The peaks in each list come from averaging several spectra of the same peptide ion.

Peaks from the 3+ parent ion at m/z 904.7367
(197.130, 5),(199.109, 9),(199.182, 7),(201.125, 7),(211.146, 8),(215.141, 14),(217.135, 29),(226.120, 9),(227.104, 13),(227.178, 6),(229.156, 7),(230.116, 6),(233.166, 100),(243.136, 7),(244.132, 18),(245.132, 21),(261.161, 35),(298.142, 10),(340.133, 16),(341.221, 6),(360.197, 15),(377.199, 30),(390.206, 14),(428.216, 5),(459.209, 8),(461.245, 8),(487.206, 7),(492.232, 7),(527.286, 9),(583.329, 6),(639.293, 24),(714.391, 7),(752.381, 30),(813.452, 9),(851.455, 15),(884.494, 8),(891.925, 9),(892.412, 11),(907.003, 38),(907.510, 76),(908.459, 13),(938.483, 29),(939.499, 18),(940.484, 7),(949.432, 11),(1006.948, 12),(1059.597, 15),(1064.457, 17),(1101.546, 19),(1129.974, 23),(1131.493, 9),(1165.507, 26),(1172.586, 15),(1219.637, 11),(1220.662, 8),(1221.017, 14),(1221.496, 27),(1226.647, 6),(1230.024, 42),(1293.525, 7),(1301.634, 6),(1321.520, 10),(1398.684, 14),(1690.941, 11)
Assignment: FIEAM(ox)NDDFNTPEAYSVLFDMAR
Reliability: 0.99
Modifications: oxidation on M5 | Molecular formula: C120H174N28O40S2 | Calculated mass: 2711.1884 Da | Explained intensity: 36% | Stretches of unproven order: F1-I2, M5-T11, M21-R23
Labelled peaks: 377.199 -> y3; 492.232 -> y4; 639.293 -> y5; 752.381 -> y6; 851.455 -> y7; 938.483 -> y8; 1101.546 -> y9; 1172.586 -> y10; 1301.634 -> y11; 1398.684 -> y12; 261.161 -> b2; 390.206 -> b3; 461.245 -> b4; 233.166 -> a2; 298.142 -> int. PEA; 939.499 -> y8 iso1

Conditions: organism=Escherichia coli. Fragmentation | HCD.